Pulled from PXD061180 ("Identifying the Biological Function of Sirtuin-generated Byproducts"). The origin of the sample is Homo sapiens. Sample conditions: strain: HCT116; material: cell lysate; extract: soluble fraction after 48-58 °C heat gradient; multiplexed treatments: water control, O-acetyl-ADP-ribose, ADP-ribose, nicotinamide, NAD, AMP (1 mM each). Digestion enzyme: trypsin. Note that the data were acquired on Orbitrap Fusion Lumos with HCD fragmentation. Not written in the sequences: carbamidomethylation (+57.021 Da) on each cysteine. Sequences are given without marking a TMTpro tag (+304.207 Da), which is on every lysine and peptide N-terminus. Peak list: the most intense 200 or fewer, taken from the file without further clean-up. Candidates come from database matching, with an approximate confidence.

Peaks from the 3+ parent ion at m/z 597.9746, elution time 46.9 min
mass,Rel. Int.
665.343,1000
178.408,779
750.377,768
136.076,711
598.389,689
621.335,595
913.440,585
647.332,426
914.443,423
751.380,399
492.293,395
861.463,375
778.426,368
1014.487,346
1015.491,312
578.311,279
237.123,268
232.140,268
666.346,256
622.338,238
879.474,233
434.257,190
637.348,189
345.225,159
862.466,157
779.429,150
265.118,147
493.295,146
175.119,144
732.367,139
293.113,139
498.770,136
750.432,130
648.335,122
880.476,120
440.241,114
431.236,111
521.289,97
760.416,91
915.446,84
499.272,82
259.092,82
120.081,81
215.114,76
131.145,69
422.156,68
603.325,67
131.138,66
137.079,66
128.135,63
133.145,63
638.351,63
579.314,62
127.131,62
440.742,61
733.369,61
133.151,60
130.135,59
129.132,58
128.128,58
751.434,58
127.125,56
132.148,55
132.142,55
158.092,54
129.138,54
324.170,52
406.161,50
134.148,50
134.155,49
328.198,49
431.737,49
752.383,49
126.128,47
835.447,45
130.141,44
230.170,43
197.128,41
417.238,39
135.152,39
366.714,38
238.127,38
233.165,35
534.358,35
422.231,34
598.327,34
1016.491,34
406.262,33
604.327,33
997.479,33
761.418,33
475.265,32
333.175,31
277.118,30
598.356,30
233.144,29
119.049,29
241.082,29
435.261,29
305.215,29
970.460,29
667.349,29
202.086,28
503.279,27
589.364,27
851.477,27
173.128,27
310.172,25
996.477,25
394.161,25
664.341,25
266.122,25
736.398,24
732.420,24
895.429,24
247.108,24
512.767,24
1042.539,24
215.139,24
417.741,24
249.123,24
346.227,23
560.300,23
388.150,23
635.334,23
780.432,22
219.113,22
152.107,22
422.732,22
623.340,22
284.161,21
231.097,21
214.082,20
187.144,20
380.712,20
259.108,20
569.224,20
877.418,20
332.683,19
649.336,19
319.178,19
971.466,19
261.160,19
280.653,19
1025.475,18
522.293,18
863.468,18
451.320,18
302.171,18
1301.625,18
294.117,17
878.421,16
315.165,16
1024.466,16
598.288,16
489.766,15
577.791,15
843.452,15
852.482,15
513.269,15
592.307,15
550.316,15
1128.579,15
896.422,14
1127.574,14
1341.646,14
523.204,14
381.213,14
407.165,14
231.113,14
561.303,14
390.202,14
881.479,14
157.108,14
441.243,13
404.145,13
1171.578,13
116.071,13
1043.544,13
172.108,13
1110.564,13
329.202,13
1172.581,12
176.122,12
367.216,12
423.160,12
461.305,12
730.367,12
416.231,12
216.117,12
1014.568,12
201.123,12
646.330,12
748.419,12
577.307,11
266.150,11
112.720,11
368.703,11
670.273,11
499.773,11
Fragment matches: immonium F (120.081), reporter (126.128), reporter (127.125), reporter (127.131), reporter (128.128), reporter (128.135), reporter (129.132), reporter (129.138), reporter (130.135), reporter (130.141), reporter (131.138), reporter (131.145), reporter (132.142), reporter (132.148), reporter (133.145), reporter (133.151), reporter (134.148), reporter (134.155), reporter (135.152), immonium Y (136.076), immonium Y isotope (137.079), y1-H2O (157.108), y1-NH3 (158.092), int. SL-CO (173.128), y1 (175.119), y1 isotope (176.122), int. LT-CO (187.144), int. LT-H2O (197.128), int. SL (201.123), y2-NH3 (215.114), int. LT (215.139), y2-NH3 isotope (216.117), int. EE-CO (231.097), y2 (232.140), y2 isotope (233.144), int. FL-CO (233.165), int. TY-CO (237.123), int. TY-CO isotope (238.127), int. EE-H2O (241.082), int. TY-H2O (247.108), int. EF-CO (249.123), int. EE (259.092), int. EF-H2O (259.108), int. FL (261.160), int. TY (265.118), int. TY isotope (266.122), int. EF (277.118), int. SLT-H2O (284.161), int. YE (293.113), int. YE isotope (294.117), int. SLT (302.171), tag ion (305.215), y3-NH3 (328.198), y3-NH3 isotope (329.202), y3 (345.225), y3 isotope (346.227), int. EEF-H2O (388.150), int. EFL (390.202), int. TYE (394.161), int. YEE-H2O (404.145), int. EEF (406.161), a1 (406.262), int. EEF isotope (407.165), int. YEE (422.156), int. YEE isotope (423.160), b1 (434.257), b1 isotope (435.261), y4-NH3 (475.265), y4 (492.293), y4 isotope (493.295), b2-H2O (503.279), b2 (521.289), b2 isotope (522.293), int. TYEE (523.204), a3 (550.316), b3-H2O (560.300), b3-H2O isotope (561.303), int. YEEF (569.224), b3 (578.311), b3 isotope (579.314), y5-H2O (603.325), y5-H2O isotope (604.327), y5 (621.335), y5 isotope (622.338), y5 2nd isotope (623.340), a4 (637.348), a4 isotope (638.351), b4-H2O (647.332), b4-H2O isotope (648.335), b4-H2O 2nd isotope (649.336), b4 (665.343), b4 isotope (666.346), b4 2nd isotope (667.349), y6-H2O (732.367), y6-H2O isotope (733.369), y6 (750.377), a5 (750.432), y6 isotope (751.380), a5 isotope (751.434), y6 2nd isotope (752.383), b5-H2O (760.416), b5-H2O isotope (761.418), b5 (778.426), b5 isotope (779.429), b5 2nd isotope (780.432), a6 (851.477), a6 isotope (852.482), b6-H2O (861.463), b6-H2O isotope (862.466), b6-H2O 2nd isotope (863.468), b6 (879.474), b6 isotope (880.476), b6 2nd isotope (881.479), y7-H2O (895.429), y7 (913.440), y7 isotope (914.443), y7 2nd isotope (915.446), y8-H2O (996.477), y8 (1014.487), y8 isotope (1015.491), y8 2nd isotope (1016.491), b7 (1042.539), b7 isotope (1043.544), y9 (1127.574), y9 isotope (1128.579), b8 (1171.578), b8 isotope (1172.581)
Peptide: ESGSLTYEEFLGR 0.99
Elemental formula: C73[13C]7H123N17[15N]2O27 | Theoretical neutral mass: 1790.9011 Da | Explained intensity: 80% | Order not fixed by the main ion series: none